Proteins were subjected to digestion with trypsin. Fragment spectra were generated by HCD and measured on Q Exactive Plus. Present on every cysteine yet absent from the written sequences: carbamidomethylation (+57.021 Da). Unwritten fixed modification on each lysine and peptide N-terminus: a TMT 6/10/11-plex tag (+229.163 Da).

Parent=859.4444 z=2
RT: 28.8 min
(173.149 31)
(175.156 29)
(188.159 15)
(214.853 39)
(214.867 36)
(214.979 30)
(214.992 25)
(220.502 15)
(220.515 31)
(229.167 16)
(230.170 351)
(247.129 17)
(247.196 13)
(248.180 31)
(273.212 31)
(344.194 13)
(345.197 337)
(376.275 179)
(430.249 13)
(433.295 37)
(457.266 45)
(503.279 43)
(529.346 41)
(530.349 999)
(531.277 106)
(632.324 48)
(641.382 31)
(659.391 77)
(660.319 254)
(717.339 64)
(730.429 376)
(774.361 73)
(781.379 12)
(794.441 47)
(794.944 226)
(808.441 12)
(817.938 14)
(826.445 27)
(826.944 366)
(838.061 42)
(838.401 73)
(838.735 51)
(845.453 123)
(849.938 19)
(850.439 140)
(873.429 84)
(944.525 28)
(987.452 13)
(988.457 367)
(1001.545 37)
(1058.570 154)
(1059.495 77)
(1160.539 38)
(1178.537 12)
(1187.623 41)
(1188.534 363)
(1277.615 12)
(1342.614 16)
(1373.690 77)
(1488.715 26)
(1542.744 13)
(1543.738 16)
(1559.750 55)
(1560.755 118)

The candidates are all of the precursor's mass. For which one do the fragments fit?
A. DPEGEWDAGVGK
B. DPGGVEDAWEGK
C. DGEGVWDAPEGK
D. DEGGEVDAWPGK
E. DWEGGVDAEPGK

DWEGGVDAEPGK, candidate E. Matching the b and y ions to the spectrum gives 5 for A, 5 for B, 12 for C, 10 for D and 20 for E.

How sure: very strong, 99%
Ions assigned:
230.170: tag ion
345.197: b1
376.275: y1
433.295: y2
503.279: a2
530.349: y3
531.277: b2
632.324: a3
641.382: y4-H2O
659.391: y4
660.319: b3
717.339: b4
730.429: y5
774.361: b5
845.453: y6
850.439: precursor-H2O(2+)
873.429: b6
944.525: y7
988.457: b7
1001.545: y8
1058.570: y9
1059.495: b8
1160.539: a9
1188.534: b9
1342.614: b11
1373.690: y11